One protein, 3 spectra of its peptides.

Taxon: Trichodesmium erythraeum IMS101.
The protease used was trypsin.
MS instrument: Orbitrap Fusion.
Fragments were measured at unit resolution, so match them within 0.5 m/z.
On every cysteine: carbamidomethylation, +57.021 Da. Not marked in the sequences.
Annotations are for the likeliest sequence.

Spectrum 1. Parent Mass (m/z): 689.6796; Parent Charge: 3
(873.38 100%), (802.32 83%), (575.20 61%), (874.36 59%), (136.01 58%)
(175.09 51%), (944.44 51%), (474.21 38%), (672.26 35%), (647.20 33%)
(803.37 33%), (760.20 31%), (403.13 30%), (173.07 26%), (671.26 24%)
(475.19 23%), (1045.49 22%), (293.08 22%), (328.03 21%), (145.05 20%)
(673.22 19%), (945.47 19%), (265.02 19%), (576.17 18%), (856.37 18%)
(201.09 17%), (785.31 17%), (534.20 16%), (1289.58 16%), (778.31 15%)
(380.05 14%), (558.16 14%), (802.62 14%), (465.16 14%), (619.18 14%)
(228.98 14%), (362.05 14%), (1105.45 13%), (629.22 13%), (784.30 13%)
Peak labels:
| m/z | ion |
|---|---|
| 175.09 | y1 |
| 403.13 | y3 |
| 474.21 | y4 |
| 575.20 | y5 |
| 802.32 | y7 |
| 873.38 | y8 |
| 944.44 | y9 |
| 1045.49 | y10 |
| 1289.58 | y12 |
| 173.07 | b2 |
| 465.16 | b4 |
| 778.31 | b7 |
| 558.16 | y5-NH3 |
| 671.26 | y6-H2O |
| 672.26 | y6-NH3 |
| 784.30 | y7-H2O |
| 785.31 | y7-NH3 |
| 856.37 | y8-NH3 |
| 534.20 | b5-H2O |
| 647.20 | b6-H2O |
| 1105.45 | b10-H2O |
| 145.05 | a2 |
| 136.01 | immonium Y |
| 576.17 | y5 M+1 |
| 673.22 | y6-NH3 M+1 |
| 874.36 | y8 M+1 |
| 945.47 | y9 M+1 |
Top hit: ATYESILDETAAINTALDR
How sure: secure

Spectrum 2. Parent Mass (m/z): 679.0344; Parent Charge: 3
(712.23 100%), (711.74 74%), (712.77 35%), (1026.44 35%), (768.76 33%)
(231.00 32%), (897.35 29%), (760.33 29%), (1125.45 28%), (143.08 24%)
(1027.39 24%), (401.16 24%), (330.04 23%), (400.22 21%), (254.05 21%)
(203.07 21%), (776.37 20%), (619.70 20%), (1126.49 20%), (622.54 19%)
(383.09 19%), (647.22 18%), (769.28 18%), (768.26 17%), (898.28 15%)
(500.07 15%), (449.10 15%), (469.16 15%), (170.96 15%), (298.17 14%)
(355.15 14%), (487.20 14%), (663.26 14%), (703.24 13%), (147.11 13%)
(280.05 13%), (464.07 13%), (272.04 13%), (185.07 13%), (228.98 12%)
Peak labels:
| m/z | ion |
|---|---|
| 147.11 | y1 |
| 400.22 | y4 |
| 487.20 | y5 |
| 647.22 | y6 |
| 760.33 | y7 |
| 897.35 | y8 |
| 449.10 | y8++ |
| 1026.44 | y9 |
| 1125.45 | y10 |
| 619.70 | y11++ |
| 663.26 | y12++ |
| 712.23 | y13++ |
| 768.76 | y14++ |
| 622.54 | y17+++ |
| 170.96 | b2 |
| 272.04 | b3 |
| 401.16 | b4 |
| 500.07 | b5 |
| 254.05 | b3-H2O |
| 143.08 | a2 |
| 383.09 | b4-H2O or y4-NH3 |
| 898.28 | y8 M+1 |
| 1027.39 | y9 M+1 |
| 1126.49 | y10 M+1 |
Top hit: GLTEVLPSLVEHLCSPGVK
How sure: secure

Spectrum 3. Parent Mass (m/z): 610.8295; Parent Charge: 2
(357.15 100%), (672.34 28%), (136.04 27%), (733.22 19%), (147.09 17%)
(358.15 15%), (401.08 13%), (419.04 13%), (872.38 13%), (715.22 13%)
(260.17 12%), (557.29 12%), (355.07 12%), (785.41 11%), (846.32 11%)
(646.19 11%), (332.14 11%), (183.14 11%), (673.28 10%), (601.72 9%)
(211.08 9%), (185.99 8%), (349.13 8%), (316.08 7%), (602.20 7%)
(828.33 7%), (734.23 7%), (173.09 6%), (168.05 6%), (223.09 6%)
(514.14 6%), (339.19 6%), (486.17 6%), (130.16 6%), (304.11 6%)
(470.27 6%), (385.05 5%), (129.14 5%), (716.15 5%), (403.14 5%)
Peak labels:
| m/z | ion |
|---|---|
| 147.09 | y1 |
| 260.17 | y2 |
| 357.15 | y3 |
| 470.27 | y4 |
| 557.29 | y5 |
| 672.34 | y6 |
| 785.41 | y7 |
| 872.38 | y8 |
| 185.99 | b2 |
| 349.13 | b3 |
| 129.14 | y1-H2O |
| 130.16 | y1-NH3 |
| 339.19 | y3-H2O |
| 168.05 | b2-H2O |
| 332.14 | b3-NH3 |
| 419.04 | b4-NH3 |
| 646.19 | b6-H2O |
| 733.22 | b7-H2O |
| 846.32 | b8-H2O |
| 601.72 | parent-H2O++ |
| 136.04 | immonium Y |
| 358.15 | y3 M+1 |
| 673.28 | y6 M+1 |
Top hit: QGYSIDSIPLK
How sure: secure

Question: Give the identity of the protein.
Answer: Cyanophycin synthetase (Tery_1965, Q113V7).

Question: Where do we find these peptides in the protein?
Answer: GLTEVLPSLVEHLCSPGVK (46-64), QGYSIDSIPLK (373-383), ATYESILDETAAINTALDR (834-852).

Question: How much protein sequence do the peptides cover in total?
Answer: They cover 5% of the protein, 49 of its 902 residues.